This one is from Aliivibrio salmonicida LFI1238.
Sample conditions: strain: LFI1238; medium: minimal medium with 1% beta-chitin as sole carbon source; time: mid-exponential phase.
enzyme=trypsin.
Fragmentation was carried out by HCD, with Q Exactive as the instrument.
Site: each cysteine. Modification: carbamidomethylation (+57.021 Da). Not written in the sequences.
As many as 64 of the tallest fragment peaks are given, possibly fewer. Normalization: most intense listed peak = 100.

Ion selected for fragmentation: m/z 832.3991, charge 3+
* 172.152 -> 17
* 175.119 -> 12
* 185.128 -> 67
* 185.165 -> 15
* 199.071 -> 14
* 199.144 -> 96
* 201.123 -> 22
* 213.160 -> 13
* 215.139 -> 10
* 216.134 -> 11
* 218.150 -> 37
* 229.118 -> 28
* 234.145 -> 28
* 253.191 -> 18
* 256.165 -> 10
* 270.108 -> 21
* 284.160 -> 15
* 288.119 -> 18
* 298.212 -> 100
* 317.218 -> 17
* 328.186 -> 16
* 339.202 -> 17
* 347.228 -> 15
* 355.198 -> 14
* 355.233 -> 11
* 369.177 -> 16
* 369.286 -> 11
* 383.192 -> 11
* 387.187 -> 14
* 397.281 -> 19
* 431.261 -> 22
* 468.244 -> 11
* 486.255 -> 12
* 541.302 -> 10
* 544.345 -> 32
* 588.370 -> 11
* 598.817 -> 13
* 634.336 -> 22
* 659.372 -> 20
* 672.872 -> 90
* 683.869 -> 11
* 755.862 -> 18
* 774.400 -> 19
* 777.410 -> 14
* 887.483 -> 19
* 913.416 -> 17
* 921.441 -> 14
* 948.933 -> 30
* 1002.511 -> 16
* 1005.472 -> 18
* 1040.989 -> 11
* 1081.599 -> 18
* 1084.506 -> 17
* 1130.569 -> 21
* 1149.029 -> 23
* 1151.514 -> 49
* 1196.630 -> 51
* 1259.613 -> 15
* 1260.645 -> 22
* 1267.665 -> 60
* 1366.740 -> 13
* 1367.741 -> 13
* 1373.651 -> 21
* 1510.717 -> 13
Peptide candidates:
1. VVESAIAN[Deamidated]AEHNEGADIDDLNVAK [highly likely]
Mods: deamidation on N8; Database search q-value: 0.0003; Protein: Large ribosomal subunit protein uL22 (rplV, B6EPT0); Species: Aliivibrio salmonicida; Observed mass: 2494.175 Da; Residues the ladder does not order: N8-E10, G14-A15, A23-K24
Matched peaks: b2+ at 199.14; y2+ at 218.15; y5+ at 544.35; y18++ at 948.93; y22++ at 1149.03; y2-NH3+ at 201.12; y4+ at 431.26; y11+ at 1130.57; y13+ at 1373.65; internal ESA-H2O at 270.11; y6+ at 659.37; y8+ at 887.48; y7+ at 774.40; y19++ at 1005.47; internal ESA at 288.12; y14++ at 755.86; y17++ at 913.42; y21++ at 1084.51; y3+ at 317.22; b3+ at 328.19; y9+ at 1002.51; y12+ at 1259.61; internal VESA at 387.19; y14+ at 1510.72; b5+ at 486.26; y20++ at 1040.99; b5-H2O+ at 468.24; y4++ at 216.13; internal AIA at 256.17